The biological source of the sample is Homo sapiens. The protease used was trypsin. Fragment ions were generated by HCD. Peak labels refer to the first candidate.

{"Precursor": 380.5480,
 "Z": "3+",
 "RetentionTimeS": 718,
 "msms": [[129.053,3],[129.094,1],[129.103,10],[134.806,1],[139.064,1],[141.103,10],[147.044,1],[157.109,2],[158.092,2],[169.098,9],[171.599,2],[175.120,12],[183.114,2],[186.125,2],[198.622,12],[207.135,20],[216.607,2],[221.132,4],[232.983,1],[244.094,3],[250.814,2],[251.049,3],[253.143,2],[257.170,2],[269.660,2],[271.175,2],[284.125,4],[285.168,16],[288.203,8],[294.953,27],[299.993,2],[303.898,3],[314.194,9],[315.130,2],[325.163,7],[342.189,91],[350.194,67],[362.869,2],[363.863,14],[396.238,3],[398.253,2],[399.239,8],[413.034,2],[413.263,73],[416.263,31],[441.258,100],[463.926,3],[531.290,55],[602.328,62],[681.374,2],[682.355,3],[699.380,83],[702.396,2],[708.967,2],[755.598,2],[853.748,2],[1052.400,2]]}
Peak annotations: 175.120 y1; 288.203 y2; 416.263 y3; 531.290 y4; 602.328 y5; 699.380 y6; 350.194 y6²⁺; 285.168 b2; 342.189 b3; 171.599 b3²⁺; 441.258 b4; 221.132 b4²⁺; 269.660 b5²⁺; 157.109 y1-H2O; 158.092 y1-NH3; 271.175 y2-NH3; 398.253 y3-H2O; 399.239 y3-NH3; 681.374 y6-H2O; 682.355 y6-NH3; 325.163 b3-NH3; 257.170 a2; 314.194 a3; 413.263 a4; 141.103 internal PA-CO; 169.098 internal PA; 244.094 internal DQ; 284.125 internal PAD; 315.130 internal ADQ
Best match: RQGVPADQLR
How sure: 99%
Next best: none
Monoisotopic mass: 1138.6207 Da | Mass error: +1.3 ppm | Intensity explained: 84% | Order not fixed by the main ion series: R1-Q2